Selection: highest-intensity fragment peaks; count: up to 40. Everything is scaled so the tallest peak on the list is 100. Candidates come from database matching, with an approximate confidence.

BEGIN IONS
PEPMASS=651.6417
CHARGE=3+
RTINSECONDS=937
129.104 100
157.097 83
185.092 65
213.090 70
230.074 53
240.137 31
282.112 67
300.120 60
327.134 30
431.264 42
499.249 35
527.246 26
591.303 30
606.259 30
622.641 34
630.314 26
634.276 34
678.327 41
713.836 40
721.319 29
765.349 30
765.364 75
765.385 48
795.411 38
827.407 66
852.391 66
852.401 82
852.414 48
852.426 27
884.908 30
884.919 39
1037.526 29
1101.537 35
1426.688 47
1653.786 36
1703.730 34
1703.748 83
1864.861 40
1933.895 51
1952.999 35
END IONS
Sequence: SPDNIEKGM(+15.99)ISSSKTDDL - 0.90
Chemical formula: C79H133N21O34S
Precursor error: -0.6 ppm
Explained intensity: 48%
Backbone bonds with an ion: 7 of 17
Order taken from the database: S1-P2, N4-I5, E6-I10, K14-L18
Ions assigned:
y5: 591.303
y6: 678.327
y7: 765.364
y8: 852.391
y13: 1426.688
y13^2+: 713.836
y15: 1653.786
y15^2+: 827.407
y16^2+: 884.919
b2: 185.092
b3: 300.120
b5: 527.246
b10: 1101.537
y15-CH4SO^2+: 795.411
b3-H2O: 282.112
b10-CH4SO: 1037.526
a2: 157.097
a5: 499.249
parent-CH4SO^3+: 630.314

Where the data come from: The sample was obtained from Homo sapiens. Protease: none. Instrument used: TripleTOF 5600.